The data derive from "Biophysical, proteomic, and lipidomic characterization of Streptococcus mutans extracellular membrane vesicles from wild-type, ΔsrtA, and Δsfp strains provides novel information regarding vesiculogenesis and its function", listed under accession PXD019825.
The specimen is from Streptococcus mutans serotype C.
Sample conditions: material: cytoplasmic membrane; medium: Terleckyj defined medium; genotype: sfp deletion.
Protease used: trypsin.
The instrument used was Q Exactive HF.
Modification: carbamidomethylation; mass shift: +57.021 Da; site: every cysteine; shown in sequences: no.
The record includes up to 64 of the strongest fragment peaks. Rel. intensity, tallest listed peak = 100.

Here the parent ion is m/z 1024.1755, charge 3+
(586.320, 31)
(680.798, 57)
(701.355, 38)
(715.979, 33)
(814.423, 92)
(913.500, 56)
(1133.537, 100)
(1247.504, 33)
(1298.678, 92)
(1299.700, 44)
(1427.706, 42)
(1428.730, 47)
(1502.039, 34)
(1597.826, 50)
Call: TMEHFSTQNGNLLGLESANIVLDYYLK
How sure: 90%
Elemental formula: C137H212N34O44S
Calculated mass: 3069.5117 Da
Precursor mass error: -2.3 ppm
Share of listed intensity explained: 65%
Backbone bonds with an ion: 9 of 26
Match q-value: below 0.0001
Peak assignments: 586.320 = y4, 680.798 = b12(2+), 701.355 = y5, 814.423 = y6, 913.500 = y7, 1247.504 = b11, 1298.678 = y11, 1427.706 = y12, 1597.826 = y14